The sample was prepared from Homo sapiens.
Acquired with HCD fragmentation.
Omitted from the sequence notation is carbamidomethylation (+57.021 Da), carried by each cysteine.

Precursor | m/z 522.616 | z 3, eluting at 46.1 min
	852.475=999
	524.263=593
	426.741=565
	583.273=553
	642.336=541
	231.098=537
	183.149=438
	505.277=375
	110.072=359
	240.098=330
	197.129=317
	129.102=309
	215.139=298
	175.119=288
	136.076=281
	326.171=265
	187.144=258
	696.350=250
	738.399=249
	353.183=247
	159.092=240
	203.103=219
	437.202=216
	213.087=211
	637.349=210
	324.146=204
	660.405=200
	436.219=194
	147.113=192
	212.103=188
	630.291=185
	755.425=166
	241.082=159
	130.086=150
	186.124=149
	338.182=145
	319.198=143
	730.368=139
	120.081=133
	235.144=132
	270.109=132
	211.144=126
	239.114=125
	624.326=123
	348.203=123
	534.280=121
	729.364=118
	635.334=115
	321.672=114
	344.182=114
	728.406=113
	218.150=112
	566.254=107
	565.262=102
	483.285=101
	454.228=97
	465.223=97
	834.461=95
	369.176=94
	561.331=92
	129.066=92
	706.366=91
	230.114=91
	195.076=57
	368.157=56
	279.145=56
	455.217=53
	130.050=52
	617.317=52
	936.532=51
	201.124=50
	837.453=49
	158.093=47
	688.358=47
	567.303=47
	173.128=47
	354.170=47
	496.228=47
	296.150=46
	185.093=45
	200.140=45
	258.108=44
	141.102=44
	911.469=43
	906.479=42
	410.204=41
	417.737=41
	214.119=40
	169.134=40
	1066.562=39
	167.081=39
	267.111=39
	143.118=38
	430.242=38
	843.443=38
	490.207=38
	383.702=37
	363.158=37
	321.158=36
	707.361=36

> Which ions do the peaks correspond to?
147.113 is y1 +K, 218.150 is y2 +A, 319.198 is y3 +T, 505.277 is y4 +W, 642.336 is y5 +H, 321.672 is y5(2+), 755.425 is y6 +I, 852.475 is y7 +P, 426.741 is y7(2+), 483.285 is y8(2+) +I, 258.108 is b2 +QE, 624.326 is b10(2+), 129.102 is y1-18, 130.086 is y1-17, 200.140 is y2-18, 201.124 is y2-17, 738.399 is y6-17, 834.461 is y7-18, 417.737 is y7-18(2+), 240.098 is b2-18, 241.082 is b2-17, 353.183 is b3-18, 354.170 is b3-17, 454.228 is b4-18, 455.217 is b4-17, 583.273 is b5-18, 230.114 is a2, 183.149 is internal IP-28, 187.144 is internal LT-28, 197.129 is internal LT-18, 203.103 is internal TE-28, 211.144 is internal IP, 213.087 is internal TE-18, 215.139 is internal LT, 231.098 is internal TE, 296.150 is internal HW-28, 324.146 is internal HW, 326.171 is internal ELT-18, 344.182 is internal ELT, 348.203 is internal PIH, 496.228 is internal HWTA, 534.280 is internal PIHW, 635.334 is internal PIHWT, 706.366 is internal PIHWTA, 110.072 is H immonium, 159.092 is W immonium

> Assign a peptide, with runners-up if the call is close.
QELTEIPIHWTAK 99%